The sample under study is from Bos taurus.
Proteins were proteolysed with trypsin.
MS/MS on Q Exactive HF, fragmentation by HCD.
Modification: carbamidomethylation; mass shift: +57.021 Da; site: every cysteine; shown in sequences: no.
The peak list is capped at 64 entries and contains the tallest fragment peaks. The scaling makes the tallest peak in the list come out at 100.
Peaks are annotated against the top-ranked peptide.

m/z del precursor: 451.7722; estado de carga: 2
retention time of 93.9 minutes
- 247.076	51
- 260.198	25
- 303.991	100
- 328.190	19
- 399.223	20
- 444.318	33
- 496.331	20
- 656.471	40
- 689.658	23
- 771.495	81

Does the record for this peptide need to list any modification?
Negative.

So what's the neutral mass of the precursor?
The neutral mass is 901.530 Da, from (m/z − 1.00728) × 2.

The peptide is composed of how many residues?
It contains 8 residues.

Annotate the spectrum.
ion	m/z
y2	260.20
y4	444.32
y6	656.47
y7	771.50
b2	247.08
DLVA internal	399.22

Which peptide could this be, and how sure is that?
MDLVALLK
Certainty: almost certain
Other candidates: none close

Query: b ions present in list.
b2.

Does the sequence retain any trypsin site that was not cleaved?
Zero.

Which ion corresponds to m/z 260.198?
m/z 260.198, ion y2, the last 2 residues (LK), charge 1+.